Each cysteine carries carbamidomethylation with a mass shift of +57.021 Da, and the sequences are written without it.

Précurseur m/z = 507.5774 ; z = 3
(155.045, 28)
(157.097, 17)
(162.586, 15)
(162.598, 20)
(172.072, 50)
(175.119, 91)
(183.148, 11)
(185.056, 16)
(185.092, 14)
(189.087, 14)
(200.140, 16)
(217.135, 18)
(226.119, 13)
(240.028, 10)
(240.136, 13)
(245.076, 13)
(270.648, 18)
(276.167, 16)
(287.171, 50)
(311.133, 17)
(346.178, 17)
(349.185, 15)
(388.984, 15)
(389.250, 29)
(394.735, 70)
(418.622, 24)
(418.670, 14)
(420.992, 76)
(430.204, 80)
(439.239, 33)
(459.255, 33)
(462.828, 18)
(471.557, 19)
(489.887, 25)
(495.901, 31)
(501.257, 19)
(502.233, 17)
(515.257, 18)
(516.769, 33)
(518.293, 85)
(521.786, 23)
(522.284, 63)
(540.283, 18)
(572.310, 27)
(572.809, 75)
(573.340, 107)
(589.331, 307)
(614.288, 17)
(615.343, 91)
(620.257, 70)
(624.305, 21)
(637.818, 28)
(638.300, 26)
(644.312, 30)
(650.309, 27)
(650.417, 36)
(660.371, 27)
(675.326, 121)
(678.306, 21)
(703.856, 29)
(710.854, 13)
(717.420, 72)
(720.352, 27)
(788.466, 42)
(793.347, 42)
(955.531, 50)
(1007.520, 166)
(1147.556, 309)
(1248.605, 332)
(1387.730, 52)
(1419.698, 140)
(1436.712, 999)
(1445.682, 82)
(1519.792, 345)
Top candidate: GNTTDDEAKAETIR (very high, 99%)
PTMs: none
Formula: C60H101N19O27
Theoretical neutral mass: 1519.7114 Da
Error: -0.7 ppm
Intensity explained: 34%
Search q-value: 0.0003
Protein: Synapsin-3 (syn3, A0A6P6K4U1)
Position in protein: 512-525
Stretches of unproven order: G1-N2, T12-I13
Ion assignments:
175.119: y1
389.250: y3
518.293: y4
589.331: y5
717.420: y6
788.466: y7
394.735: y7 2+
459.255: y8 2+
516.769: y9 2+
1147.556: y10
1248.605: y11
675.326: y12 2+
172.072: b2
1445.682: y13-H2O
155.045: b2-NH3

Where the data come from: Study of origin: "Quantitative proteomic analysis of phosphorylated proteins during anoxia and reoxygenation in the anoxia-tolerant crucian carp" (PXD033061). Sample origin: Carassius carassius. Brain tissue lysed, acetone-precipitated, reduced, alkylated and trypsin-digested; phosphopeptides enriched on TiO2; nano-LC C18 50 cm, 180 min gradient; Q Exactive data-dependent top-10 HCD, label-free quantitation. The sample: material: brain; extract: phosphopeptides (TiO2 enrichment). For digestion, trypsin was used. Instrument: Q Exactive.